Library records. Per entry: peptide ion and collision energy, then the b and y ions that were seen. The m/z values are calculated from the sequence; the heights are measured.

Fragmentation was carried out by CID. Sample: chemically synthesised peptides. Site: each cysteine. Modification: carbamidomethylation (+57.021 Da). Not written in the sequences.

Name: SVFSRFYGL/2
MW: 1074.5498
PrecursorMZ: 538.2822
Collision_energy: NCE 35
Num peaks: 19
187.108 17 b2
189.123 16 y2
289.158 3 b5++
328.182 23 y5++
334.176 7 b3
352.187 10 y3
421.208 3 b4
444.224 3 b7++
445.232 100 y7++
472.735 36 b8++
494.766 4 y8++
499.255 6 y4
577.309 8 b5
655.356 7 y5
724.378 14 b6
742.388 20 y6
887.441 49 b7
889.457 86 y7
944.462 14 b8

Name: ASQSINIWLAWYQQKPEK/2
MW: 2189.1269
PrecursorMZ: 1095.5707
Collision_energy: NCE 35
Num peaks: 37
373.208 22 y3
374.167 6 b4
487.251 8 b5
501.303 9 y4
589.304 3 y9++
601.294 11 b6
629.362 11 y5
645.846 3 y10++
714.378 12 b7
738.885 8 y11++
757.420 12 y6
795.427 5 y12++
852.449 17 y13++
900.457 27 b8
908.991 8 y14++
909.470 20 b15++
920.484 59 y7
952.507 31 y15++
957.997 6 b16++
1013.541 23 b9
1016.536 19 y16++
1022.518 8 b17++
1060.052 41 y17++
1084.579 12 b10
1106.563 61 y8
1177.600 97 y9
1270.658 12 b11
1290.684 53 y10
1433.721 9 b12
1476.763 100 y11
1561.780 9 b13
1589.848 23 y12
1689.838 9 b14
1703.890 34 y13
1816.974 2 y14
1817.933 17 b15
1904.006 6 y15

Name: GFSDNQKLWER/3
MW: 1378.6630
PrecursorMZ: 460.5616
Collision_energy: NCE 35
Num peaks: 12
175.119 2 y1
205.097 8 b2
302.166 1 y4++
304.162 2 y2
389.180 2 b7++
430.243 2 y6++
445.722 3 b8++
487.264 4 y7++
490.241 6 y3
544.778 4 y8++
588.294 100 y9++
603.325 3 y4

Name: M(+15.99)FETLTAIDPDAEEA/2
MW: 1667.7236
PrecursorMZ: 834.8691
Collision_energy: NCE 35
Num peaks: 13
631.257 15 y6
638.285 5 b5
739.333 9 b6
746.284 100 y7
810.370 7 b7
859.368 4 y8
923.454 73 b8
930.405 11 y9
1031.453 9 y10
1038.481 14 b9
1144.537 1 y11
1321.598 1 b12
1450.641 2 b13

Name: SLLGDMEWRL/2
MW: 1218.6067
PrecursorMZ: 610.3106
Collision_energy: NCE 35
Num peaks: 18
201.123 13 b2
288.203 15 y2
314.207 14 b3
371.229 3 b4
474.282 24 y3
486.256 12 b5
510.253 100 y8++
544.763 97 b9++
566.795 6 y9++
603.325 15 y4
617.296 1 b6
734.365 17 y5
746.339 11 b7
849.392 12 y6
906.414 51 y7
932.418 10 b8
1019.498 34 y8
1088.519 4 b9

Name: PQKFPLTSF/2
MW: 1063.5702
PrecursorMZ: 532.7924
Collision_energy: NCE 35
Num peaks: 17
166.086 26 y1
226.119 47 b2
253.118 60 y2
299.671 2 b5++
354.214 42 b3
406.737 36 b7++
450.253 97 b8++
467.250 7 y4
484.266 15 y8++
501.282 100 b4
564.303 85 y5
598.335 6 b5
711.419 97 b6
812.466 55 b7
839.466 95 y7
899.499 18 b8
967.525 22 y8

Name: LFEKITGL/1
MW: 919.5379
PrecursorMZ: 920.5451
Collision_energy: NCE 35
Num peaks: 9
261.160 1 b2
390.202 12 b3
518.297 32 b4
531.350 9 y5
631.381 100 b5
660.393 12 y6
732.429 77 b6
789.451 53 b7
807.461 9 y7

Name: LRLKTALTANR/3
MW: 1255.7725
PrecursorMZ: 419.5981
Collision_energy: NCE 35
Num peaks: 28
145.085 6 y2++
175.119 8 y1
231.127 3 y4++
256.189 3 b4++
270.192 8 b2
287.669 5 y5++
289.162 11 y2
306.713 13 b5++
323.188 2 y6++
342.232 14 b6++
360.199 36 y3
373.711 4 y7++
383.277 9 b3
398.774 45 b7++
437.759 2 y8++
449.298 7 b8++
461.247 100 y4
484.816 6 b9++
494.301 3 y9++
511.371 76 b4
541.838 4 b10++
572.352 33 y10++
574.331 35 y5
612.419 7 b5
645.368 14 y6
683.456 8 b6
746.416 2 y7
796.540 2 b7

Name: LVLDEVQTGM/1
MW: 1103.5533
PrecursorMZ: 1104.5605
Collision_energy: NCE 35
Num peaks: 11
436.186 11 y4
441.271 7 b4
535.254 9 y5
570.313 18 b5
664.297 6 y6
669.382 55 b6
779.324 18 y7
797.440 70 b7
892.408 25 y8
898.488 100 b8
955.509 73 b9

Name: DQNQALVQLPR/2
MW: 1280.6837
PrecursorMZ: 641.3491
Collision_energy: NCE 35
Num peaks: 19
244.093 13 b2
272.172 64 y2
358.136 5 b3
385.256 64 y3
486.194 19 b4
513.314 100 y4
519.806 15 y9++
557.231 33 b5
583.836 5 y10++
612.383 94 y5
670.315 35 b6
725.467 61 y6
769.384 45 b7
796.504 61 y7
897.442 29 b8
924.562 15 y8
1010.527 61 b9
1038.605 20 y9
1107.579 2 b10